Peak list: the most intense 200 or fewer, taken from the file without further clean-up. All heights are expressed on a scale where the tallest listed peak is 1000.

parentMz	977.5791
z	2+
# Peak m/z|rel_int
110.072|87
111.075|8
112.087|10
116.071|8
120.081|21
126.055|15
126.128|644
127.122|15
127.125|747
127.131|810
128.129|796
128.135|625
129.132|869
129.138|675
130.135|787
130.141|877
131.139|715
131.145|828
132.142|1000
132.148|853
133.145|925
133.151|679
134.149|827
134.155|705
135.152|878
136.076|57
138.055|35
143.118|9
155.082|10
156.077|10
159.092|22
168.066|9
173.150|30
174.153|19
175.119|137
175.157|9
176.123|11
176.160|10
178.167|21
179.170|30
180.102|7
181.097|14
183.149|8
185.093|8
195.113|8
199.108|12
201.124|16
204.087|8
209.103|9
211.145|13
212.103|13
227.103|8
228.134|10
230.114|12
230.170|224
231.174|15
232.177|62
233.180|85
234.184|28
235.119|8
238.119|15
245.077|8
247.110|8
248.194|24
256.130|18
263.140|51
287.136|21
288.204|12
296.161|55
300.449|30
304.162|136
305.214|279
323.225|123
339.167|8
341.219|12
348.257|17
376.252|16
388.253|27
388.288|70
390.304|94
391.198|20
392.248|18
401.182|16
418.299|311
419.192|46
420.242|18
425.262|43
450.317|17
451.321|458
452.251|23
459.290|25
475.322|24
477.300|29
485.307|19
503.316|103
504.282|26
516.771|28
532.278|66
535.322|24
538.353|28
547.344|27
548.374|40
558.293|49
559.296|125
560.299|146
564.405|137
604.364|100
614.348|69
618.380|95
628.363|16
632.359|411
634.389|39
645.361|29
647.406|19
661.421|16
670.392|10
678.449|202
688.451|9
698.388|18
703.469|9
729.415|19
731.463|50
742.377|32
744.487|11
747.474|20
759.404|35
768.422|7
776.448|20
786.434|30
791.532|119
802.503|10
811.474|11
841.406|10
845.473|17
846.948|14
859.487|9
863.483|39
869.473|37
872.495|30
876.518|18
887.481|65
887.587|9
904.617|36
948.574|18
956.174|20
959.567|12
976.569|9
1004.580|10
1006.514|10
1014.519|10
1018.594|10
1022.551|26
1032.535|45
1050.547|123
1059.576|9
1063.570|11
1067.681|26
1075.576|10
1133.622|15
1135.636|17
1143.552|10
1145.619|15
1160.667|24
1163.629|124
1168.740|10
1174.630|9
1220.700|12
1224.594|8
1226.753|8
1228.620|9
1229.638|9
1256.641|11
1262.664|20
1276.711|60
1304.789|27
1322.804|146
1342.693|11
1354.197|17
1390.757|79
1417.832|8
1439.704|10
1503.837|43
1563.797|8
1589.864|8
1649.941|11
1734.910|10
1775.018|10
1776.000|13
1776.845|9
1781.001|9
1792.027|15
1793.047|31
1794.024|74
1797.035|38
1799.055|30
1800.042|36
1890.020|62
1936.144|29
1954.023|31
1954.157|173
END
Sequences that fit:
1) (tmtpro)-PTEPGTYIINIK(tmtpro) - 0.99
Mods: a TMTpro tag on the N-terminus and a TMTpro tag on K12
Calculated monoisotopic mass: 1953.1432 Da
Protein match: Filamin-C (FLNC, Q14315)
Measured neutral mass: 1953.144 Da
Order not shown by the fragments: P1-T2
Ions assigned: 126.128 reporter, 127.122 reporter, 127.125 reporter, 127.131 reporter, 128.129 reporter, 128.135 reporter, 129.132 reporter, 129.138 reporter, 130.135 reporter, 130.141 reporter, 131.139 reporter, 131.145 reporter, 132.142 reporter, 132.148 reporter, 133.145 reporter, 133.151 reporter, 134.149 reporter, 134.155 reporter, 135.152 reporter, 136.076 Y immonium, 238.119 int(PGT-H2O), 256.130 int(PGT), 305.214 whole tag, 341.219 int(IIN), 419.192 int(PGTY), 451.321 y1, 475.322 a2, 485.307 b2-H2O, 503.316 b2, 504.282 int(YIIN), 532.278 int(PGTYI), 564.405 y2, 604.364 a3, 614.348 b3-H2O, 632.359 b3, 645.361 int(PGTYII), 661.421 y3-NH3, 678.449 y3, 729.415 b4, 768.422 b5-H2O, 786.434 b5, 791.532 y4, 859.487 a6, 869.473 b6-H2O, 887.481 b6, 887.587 y5-NH3, 904.617 y5, 1022.551 a7, 1032.535 b7-H2O, 1050.547 b7, 1067.681 y6, 1135.636 a8, 1145.619 b8-H2O, 1163.629 b8, 1276.711 b9, 1304.789 y9-H2O, 1322.804 y9, 1390.757 b10, 1503.837 b11, 1954.157 parent

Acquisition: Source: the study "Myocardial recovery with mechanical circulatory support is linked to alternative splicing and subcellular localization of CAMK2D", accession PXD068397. Derived from Homo sapiens. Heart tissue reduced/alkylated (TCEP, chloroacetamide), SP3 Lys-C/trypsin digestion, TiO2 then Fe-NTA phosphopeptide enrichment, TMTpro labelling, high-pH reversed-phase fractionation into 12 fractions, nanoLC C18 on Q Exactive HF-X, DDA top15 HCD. The proteins had been digested by trypsin. The spectra were recorded on Q Exactive HF-X. Where isotope peaks gave a fragment's charge, it was converted to its singly charged m/z.